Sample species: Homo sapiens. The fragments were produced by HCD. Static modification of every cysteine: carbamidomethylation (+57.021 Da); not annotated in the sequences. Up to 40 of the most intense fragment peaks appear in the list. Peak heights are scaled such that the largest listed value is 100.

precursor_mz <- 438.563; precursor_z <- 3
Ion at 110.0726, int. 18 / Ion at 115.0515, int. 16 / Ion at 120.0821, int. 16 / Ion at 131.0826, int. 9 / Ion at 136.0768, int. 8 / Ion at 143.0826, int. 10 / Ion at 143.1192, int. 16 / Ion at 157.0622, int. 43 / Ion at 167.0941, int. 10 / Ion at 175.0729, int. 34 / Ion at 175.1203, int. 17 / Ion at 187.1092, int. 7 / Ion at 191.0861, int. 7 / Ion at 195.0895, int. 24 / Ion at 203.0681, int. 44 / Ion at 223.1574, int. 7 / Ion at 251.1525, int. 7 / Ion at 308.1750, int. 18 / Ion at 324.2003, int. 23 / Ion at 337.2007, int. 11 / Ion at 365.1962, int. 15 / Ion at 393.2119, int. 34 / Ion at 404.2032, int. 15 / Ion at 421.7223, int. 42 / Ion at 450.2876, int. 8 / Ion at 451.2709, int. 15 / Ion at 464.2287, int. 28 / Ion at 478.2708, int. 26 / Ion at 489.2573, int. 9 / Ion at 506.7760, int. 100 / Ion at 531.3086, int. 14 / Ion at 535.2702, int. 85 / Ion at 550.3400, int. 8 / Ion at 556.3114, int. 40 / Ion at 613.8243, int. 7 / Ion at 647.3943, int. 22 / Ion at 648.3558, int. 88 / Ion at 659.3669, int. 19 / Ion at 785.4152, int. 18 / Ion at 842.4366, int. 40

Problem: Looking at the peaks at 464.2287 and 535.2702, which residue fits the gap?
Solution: The interval measures 71.0415 and matches alanine (A), residue mass 71.0371.

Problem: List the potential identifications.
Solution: SDVGIGHLAGMTR
Reliability: very high, 99%

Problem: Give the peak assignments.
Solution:
ion	m/z
y10^2	506.7760
y6	648.3558
y5	535.2702
b2	203.0681
y8^2	421.7223
y8	842.4366
y11^2	556.3114
a2	175.0729
y7^2	393.2119
y4	464.2287
int. GH	195.0895
y7	785.4152
int. IGH	308.1750
imm. H	110.0726
y1	175.1203
int. GIGH	365.1962
int. GH-CO	167.0941
y12^2	613.8243
int. HL	251.1525
int. HL-CO	223.1574

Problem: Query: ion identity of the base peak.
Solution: The ion observed at m/z 506.7760 is y10^2. It represents the last 10 residues (GIGHLAGMTR), charge 2+.

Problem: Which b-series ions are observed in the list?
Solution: b2.

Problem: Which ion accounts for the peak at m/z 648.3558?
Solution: The peak at m/z 648.3558 is assigned to y6, which represents the last 6 residues (LAGMTR), charge 1+.